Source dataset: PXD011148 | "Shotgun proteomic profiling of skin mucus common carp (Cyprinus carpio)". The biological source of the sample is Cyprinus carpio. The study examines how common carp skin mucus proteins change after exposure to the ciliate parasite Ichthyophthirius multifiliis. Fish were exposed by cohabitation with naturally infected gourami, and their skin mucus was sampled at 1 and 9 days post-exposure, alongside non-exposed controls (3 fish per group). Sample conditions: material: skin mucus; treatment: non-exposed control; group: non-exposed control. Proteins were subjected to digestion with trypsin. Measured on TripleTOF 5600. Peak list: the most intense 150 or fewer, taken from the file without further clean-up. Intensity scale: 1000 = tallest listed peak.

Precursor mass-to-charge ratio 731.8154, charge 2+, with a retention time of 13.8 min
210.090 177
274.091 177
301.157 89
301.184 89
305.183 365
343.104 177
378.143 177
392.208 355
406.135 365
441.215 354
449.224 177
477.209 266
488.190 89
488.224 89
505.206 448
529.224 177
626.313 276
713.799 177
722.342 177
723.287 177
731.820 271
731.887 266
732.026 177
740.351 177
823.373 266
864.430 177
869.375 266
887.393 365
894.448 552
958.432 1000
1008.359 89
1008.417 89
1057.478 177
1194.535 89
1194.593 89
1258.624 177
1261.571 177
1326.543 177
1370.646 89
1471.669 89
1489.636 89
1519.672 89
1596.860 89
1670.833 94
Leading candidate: M[+15.9949]GSNVAM[+15.9949]NSFSTGK
Chance of being right: 0.99
Explained intensity: 54% | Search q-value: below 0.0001
Peak assignments: y3 = 305.183, y4 = 392.208, y6 = 626.313, y7 = 740.351, y8 = 887.393, y9 = 958.432, y10 = 1057.478, b4 = 406.135, b5 = 505.206, b7 = 723.287, y7-18 = 722.342, y8-18 = 869.375, b3-18 = 274.091, b5-17 = 488.190, a4 = 378.143, a5 = 477.209, p^2+ = 731.820